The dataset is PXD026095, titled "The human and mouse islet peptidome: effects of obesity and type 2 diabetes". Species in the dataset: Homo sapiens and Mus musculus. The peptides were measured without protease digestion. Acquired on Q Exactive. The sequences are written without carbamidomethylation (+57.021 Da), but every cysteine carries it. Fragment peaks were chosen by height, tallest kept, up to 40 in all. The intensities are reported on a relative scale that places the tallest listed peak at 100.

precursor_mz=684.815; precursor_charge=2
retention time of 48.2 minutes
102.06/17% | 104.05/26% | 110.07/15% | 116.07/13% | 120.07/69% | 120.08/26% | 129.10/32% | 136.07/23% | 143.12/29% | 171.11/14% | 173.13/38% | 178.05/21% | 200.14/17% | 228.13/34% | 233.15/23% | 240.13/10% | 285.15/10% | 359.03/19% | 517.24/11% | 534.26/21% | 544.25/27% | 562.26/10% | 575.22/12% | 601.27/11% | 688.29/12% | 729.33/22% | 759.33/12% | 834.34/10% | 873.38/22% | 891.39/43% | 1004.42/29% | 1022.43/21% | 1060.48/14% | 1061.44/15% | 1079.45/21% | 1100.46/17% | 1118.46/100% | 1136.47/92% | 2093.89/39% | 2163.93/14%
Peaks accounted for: 120.07 (y1 +T) | 233.15 (y2 +I) | 228.13 (b3 +GGL) | 285.15 (b4 +G) | 562.26 (b7 +GGY) | 891.39 (b12) | 1022.43 (b13 +M) | 1079.45 (b14 +G) | 1136.47 (b15 +G) | 102.06 (y1-H2O) | 517.24 (y6-H2O) | 544.25 (b7-H2O) | 601.27 (b8-H2O) | 729.33 (b10-H2O) | 873.38 (b12-H2O) | 1004.42 (b13-H2O) | 1061.44 (b14-H2O) | 1118.46 (b15-H2O) | 200.14 (a3) | 534.26 (a7) | 143.12 (internal GL-CO) | 171.11 (internal GL) | 104.05 (imm. M) | 136.07 (imm. Y)
Leading candidate: GGLGGGYGGASGMGGIT
Probability correct: 99%
Monoisotopic mass: 1367.6140 Da; Matched intensity: 70%; Protein match: Keratin, type II cytoskeletal 8 (KRT8, P05787); Position in protein: 48-64; Precursor neutral mass: 1367.615 Da